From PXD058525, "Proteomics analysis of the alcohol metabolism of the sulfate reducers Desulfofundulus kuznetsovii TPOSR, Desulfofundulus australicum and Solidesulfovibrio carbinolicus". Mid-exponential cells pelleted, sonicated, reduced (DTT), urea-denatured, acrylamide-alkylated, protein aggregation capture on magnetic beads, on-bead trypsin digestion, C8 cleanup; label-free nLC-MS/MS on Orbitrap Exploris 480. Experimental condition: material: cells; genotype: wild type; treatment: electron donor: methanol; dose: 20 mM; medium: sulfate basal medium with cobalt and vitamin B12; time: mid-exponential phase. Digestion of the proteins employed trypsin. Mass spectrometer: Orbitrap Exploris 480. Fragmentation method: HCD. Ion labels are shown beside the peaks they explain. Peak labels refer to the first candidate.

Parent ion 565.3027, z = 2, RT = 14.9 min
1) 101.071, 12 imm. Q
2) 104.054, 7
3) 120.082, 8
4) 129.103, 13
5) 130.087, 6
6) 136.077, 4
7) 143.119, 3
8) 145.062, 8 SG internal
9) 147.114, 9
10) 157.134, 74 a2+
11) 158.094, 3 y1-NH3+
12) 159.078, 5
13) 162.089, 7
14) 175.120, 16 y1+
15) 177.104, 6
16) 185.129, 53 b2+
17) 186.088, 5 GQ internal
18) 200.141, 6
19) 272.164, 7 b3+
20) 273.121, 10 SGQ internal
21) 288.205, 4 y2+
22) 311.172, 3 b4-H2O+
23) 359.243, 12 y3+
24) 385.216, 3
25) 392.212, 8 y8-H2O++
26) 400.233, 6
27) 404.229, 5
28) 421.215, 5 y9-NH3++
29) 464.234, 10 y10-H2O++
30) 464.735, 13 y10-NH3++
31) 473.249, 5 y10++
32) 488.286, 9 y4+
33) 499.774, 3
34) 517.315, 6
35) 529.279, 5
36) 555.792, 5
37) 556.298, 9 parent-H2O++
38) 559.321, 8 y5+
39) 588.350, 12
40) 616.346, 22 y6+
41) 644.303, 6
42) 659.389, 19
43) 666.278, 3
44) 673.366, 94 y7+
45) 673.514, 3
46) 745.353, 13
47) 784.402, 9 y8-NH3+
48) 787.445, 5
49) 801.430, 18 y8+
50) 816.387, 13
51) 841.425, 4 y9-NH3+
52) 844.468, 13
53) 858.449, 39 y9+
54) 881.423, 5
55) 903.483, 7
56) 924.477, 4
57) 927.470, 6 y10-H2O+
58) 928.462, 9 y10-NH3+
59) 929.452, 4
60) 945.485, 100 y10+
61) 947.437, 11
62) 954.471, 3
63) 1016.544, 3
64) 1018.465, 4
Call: ALSGQGGAEALR
Certainty: almost certain
Mods: none | Theoretical neutral mass: 1128.5887 Da | Precursor neutral mass: 1128.591 Da | Stretches of unproven order: A1-L2
Looks chimeric with: LAMATDEPQR (2+), giving y3+ 400.233, y4+ 529.279, y5+ 644.303, y6+ 745.353, y7+ 816.387, y8+ 947.437, y9+ 1018.465